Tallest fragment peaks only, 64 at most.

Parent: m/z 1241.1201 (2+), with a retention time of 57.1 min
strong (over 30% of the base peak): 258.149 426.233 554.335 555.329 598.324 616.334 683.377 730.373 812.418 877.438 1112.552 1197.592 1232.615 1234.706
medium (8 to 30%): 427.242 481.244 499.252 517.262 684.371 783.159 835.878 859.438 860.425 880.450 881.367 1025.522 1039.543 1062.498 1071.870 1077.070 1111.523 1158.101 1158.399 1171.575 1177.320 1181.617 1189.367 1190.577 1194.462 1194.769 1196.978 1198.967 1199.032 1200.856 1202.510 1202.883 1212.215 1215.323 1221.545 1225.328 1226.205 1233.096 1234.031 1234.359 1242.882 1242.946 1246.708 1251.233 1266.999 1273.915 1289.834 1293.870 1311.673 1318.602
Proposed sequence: SAGTSLVNFFSSLMNLEEKPAPAA (prob. 0.99)
PTMs: none
Elemental formula: C110H173N27O36S
Species: Mus musculus
Neutral mass: 2480.226 Da
Residues the ladder does not order: A2-L6, F10-S11, S12-L13, N15-L16, P20-A21, P22-A24
Interpreted peaks: 258.149 y3, 426.233 y5, 554.335 y6, 683.377 y7, 812.418 y8, 1039.543 y10, 1197.592 y23++, 517.262 b6, 616.334 b7, 730.373 b8, 877.438 b9, 1111.523 b11, 1311.673 b13, 1112.552 b21++, 499.252 b6-H2O, 598.324 b7-H2O, 859.438 b9-H2O, 860.425 b9-NH3, 1232.615 parent-NH3++

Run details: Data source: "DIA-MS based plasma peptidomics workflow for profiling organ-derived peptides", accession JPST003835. The sample derives from Mus musculus. Proteolytic digestion was not part of the sample preparation. Spectrometer: timsTOF HT.